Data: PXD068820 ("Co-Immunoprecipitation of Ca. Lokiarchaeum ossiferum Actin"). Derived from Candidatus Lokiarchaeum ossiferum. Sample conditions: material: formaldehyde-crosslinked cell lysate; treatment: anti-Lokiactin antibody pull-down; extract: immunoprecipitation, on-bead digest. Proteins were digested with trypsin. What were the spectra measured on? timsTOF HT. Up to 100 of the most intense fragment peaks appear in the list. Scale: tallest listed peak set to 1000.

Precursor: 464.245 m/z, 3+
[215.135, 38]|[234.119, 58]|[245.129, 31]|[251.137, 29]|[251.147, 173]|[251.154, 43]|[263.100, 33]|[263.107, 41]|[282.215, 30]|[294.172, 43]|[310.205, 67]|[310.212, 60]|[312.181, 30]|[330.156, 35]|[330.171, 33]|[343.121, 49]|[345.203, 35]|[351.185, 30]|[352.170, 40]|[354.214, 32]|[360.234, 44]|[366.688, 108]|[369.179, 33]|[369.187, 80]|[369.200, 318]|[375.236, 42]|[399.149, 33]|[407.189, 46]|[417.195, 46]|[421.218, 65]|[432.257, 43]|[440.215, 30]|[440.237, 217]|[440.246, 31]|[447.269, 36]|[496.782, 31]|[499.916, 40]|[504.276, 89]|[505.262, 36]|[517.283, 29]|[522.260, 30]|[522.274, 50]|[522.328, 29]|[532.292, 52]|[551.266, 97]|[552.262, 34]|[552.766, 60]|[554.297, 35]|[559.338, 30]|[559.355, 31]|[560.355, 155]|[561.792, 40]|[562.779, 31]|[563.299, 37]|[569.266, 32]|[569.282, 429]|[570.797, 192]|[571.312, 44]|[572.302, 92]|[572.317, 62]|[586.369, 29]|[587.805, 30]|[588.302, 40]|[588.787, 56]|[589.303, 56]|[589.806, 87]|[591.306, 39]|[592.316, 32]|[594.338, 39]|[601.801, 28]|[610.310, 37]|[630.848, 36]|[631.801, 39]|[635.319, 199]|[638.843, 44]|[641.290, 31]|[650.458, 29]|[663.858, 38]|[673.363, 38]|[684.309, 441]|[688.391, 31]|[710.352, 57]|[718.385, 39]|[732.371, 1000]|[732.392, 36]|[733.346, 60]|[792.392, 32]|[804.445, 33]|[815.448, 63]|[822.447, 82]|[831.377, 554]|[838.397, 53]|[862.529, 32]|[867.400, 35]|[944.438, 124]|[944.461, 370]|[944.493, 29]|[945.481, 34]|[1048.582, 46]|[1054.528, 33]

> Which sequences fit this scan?
IHPVIFDEAGHR [0.99]

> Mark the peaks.
y7 = 831.377, y6 = 684.309, y5 = 569.282, y8 = 944.461, y3 = 369.200, y4 = 440.237, y10++ = 570.797, b5 = 560.355, y5-H2O = 551.266, b7 = 822.447, int. PVI = 310.212, y7-H2O++ = 407.189, b2 = 251.154, y3-NH3 = 352.170, y10-H2O++ = 561.792, b4-H2O++ = 215.135, b4 = 447.269, y5-NH3 = 552.262, b7-H2O = 804.445, b6++ = 354.214, y9++ = 522.260, y2 = 312.181

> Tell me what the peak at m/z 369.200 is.
m/z 369.200, ion y3, the last 3 residues (GHR), charge 1+.

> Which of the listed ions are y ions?
y2, y3, y4, y5, y6, y7, y8, y9 and y10.

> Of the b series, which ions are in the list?
b2, b4, b5, b6 and b7.